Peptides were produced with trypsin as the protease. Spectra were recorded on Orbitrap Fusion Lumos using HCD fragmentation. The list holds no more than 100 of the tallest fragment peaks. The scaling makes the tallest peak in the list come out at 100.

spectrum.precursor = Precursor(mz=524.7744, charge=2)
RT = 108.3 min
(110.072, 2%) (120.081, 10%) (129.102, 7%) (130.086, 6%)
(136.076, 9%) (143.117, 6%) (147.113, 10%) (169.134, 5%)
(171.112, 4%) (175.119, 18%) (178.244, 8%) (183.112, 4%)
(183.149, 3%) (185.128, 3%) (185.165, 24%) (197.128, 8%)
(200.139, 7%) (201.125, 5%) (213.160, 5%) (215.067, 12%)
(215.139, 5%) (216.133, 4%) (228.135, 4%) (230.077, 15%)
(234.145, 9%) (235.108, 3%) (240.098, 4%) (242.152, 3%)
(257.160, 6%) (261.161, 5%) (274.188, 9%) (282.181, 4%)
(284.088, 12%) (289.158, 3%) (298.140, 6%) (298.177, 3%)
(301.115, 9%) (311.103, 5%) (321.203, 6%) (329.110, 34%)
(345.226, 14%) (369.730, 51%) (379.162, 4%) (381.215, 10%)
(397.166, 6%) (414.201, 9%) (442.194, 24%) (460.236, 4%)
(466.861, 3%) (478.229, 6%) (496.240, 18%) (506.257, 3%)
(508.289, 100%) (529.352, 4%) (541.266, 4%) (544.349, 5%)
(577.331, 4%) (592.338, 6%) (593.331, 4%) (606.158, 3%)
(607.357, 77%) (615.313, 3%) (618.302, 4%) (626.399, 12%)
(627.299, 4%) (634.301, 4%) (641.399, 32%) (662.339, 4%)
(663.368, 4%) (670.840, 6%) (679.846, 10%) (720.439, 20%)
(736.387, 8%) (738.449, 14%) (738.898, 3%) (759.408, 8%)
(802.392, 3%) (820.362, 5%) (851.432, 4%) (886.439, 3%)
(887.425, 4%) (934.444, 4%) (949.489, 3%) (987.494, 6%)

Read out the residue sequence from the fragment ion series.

The neutral mass of the precursor (m/z 524.7744, 2+) is 1047.534 Da.

In the y series, reading runs from the C-terminus and begins at water plus a proton (19.018):
y1 175.119: +156.101 = R
y2 274.188: +99.069 = V
y3 345.226: +71.038 = A
y4 508.289: +163.063 = Y
y5 607.357: +99.068 = V
y6 720.439: +113.082 = L/I
From the end of the y ladder to the whole peptide (MH+): 328.10 = a stretch of undetermined residues

b series, read from the N-terminus, beginning at a proton (1.007):
b 215.067: +214.060 = a stretch of undetermined residues
b 329.110: +114.043 = N
b 442.194: +113.084 = L/I
b 541.266: +99.072 = V

Partial sequence: [gap 214.060]NLVYAVR. Any L could be I.

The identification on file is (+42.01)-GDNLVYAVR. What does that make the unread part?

214.060 Da is (+42.01)-GD, whose residues add up to 214.059.
Peptide mass: 1047.535 Da (calculated).

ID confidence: 99%
Fragment matches:
y1	175.119
y2	274.188
y3	345.226
y4	508.289
y5	607.357
y6	720.439
b2	215.067
b3	329.110
b4	442.194
b5	541.266
y2-NH3	257.160
a3	301.115
a4	414.201
internal AV-CO	143.117
internal AV	171.112
internal LV-CO	185.165
internal NL-CO	200.139
internal LV	213.160
internal NL	228.135
internal DN	230.077
internal YA	235.108
imm(Y)	136.076